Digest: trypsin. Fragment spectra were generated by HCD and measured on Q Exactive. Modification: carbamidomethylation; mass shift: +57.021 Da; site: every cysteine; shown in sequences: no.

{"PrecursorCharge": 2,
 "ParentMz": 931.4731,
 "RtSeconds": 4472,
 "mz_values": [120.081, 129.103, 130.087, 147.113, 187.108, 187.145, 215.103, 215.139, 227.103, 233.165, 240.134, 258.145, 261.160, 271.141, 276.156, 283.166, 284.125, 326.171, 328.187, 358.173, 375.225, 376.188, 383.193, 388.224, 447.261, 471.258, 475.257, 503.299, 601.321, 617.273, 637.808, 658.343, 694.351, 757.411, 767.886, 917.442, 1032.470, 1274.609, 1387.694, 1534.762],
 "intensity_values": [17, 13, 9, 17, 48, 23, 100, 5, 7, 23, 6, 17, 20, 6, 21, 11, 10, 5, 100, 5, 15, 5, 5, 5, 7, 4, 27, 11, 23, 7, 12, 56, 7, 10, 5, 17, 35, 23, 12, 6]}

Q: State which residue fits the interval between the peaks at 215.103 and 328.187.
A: Taking the difference yields 113.084, in agreement with leucine or isoleucine (L/I), residue mass 113.084.

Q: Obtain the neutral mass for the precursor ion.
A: 1860.932 Da [(m/z − 1.00728) × 2].

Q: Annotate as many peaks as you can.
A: 120.08 [Imm-F]; 129.10 [y1-H2O]; 130.09 [y1-NH3]; 147.11 [y1]; 187.11 [a2]; 215.10 [b2]; 227.10 [PE internal]; 233.17 [LF-CO internal]; 258.15 [y2-H2O]; 261.16 [LF internal]; 276.16 [y2]; 284.13 [GPE internal]; 326.17 [PEV internal]; 328.19 [b3]; 358.17 [K(gg)D internal]; 375.23 [y3]; 383.19 [VGPE internal]; 447.26 [a4]; 471.26 [LK(gg)D internal]; 475.26 [b4]; 503.30 [FLK(gg) internal]; 601.32 [y5]; 617.27 [K(gg)DCV internal]; 637.81 [y10 2+]; 658.34 [y6]; 694.35 [y11 2+]; 757.41 [y7]; 767.89 [y12 2+]; 917.44 [y8]; 1032.47 [y9]; 1274.61 [y10]; 1387.69 [y11]; 1534.76 [y12]

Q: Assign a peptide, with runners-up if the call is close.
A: DVLFLK(gg)DCVGPEVEK (prob. 0.99)